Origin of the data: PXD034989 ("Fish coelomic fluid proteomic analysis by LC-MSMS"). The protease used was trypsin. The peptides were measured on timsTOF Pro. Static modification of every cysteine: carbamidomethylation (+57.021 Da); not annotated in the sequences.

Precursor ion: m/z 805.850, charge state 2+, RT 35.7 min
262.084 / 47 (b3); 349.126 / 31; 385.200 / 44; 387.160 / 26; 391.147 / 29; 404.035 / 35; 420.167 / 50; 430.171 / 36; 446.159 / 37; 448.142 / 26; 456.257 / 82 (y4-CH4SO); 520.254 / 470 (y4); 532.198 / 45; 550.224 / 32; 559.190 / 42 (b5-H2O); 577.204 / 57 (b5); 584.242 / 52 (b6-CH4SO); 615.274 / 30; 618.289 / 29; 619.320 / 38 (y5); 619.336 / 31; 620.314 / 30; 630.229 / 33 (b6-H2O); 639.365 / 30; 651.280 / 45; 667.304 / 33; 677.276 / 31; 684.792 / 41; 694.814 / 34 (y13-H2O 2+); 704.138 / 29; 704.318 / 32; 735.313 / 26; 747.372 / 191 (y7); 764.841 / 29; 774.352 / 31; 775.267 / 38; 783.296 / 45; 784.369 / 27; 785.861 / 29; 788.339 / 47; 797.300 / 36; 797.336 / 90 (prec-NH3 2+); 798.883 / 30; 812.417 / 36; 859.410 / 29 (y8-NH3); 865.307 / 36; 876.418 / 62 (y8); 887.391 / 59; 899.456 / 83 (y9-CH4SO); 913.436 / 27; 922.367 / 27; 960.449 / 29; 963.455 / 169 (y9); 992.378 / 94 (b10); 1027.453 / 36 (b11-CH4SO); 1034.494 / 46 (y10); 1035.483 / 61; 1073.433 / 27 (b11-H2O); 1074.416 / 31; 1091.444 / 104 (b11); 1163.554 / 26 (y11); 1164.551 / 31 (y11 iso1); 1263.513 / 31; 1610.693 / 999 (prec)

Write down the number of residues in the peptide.
A total of 15 residues.

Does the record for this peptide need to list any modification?
Yes, it bears oxidation on M2 and oxidation on M13.

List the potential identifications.
GM(ox)GWEASEGAVPM(ox)TR
Conf.: firm, 99%